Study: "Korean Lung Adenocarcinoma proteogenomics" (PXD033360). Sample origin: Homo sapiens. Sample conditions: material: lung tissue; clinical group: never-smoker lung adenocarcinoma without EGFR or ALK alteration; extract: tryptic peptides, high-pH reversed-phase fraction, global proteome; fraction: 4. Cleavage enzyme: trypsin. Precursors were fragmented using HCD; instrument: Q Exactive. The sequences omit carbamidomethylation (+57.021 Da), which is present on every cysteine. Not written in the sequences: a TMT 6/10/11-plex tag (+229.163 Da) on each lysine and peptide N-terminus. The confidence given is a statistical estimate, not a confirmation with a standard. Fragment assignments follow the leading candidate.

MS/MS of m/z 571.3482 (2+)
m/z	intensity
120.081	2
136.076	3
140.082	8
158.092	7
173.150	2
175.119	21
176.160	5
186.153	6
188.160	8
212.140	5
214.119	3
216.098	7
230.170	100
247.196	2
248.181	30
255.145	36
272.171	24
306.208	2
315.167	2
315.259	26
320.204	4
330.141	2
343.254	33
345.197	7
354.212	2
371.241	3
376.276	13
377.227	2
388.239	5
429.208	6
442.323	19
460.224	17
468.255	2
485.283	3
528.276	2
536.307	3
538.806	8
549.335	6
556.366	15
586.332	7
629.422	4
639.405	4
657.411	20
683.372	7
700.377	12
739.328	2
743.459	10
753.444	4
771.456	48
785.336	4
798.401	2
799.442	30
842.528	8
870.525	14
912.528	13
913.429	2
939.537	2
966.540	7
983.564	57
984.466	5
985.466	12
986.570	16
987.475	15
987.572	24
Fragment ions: 175.12 y1 | 272.17 y2 | 371.24 y3 | 485.28 y4 | 586.33 y5 | 700.38 y6 | 799.44 y7 | 343.25 b1 | 442.32 b2 | 556.37 b3 | 657.41 b4 | 771.46 b5 | 870.53 b6 | 158.09 y1-NH3 | 255.15 y2-NH3 | 354.21 y3-NH3 | 468.26 y4-NH3 | 639.41 b4-H2O | 753.44 b5-H2O | 315.26 a1 | 629.42 a4 | 743.46 a5 | 842.53 a6 | 214.12 int. VN | 216.10 int. NT | 315.17 int. VNT | 330.14 int. NTN | 429.21 int. VNTN | 230.17 whole tag
Leading candidate: IVNTNVPR [99%]
Mods: only the fixed ones; Precursor error: +0.0 ppm; Explained intensity: 61%; From protein: Macrophage migration inhibitory factor (MIF, P14174); Protein positions: 5-12; Protein's organism: Homo sapiens; Measured neutral mass: 1140.682 Da; Cleavage: one end was not made by the enzyme; Residues whose order the peaks leave open: none